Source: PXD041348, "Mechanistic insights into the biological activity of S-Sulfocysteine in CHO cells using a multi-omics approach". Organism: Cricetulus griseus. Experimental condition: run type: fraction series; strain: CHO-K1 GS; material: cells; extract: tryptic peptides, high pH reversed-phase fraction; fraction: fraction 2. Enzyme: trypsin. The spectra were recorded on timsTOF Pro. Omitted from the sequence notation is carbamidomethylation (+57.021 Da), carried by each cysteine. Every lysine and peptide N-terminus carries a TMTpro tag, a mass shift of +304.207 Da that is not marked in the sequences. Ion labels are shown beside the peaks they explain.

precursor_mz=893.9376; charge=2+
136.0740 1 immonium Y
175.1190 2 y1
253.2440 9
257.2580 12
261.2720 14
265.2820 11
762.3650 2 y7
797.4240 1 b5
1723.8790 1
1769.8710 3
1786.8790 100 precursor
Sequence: NTGYGIDAMNPSSR (prob. 0.60)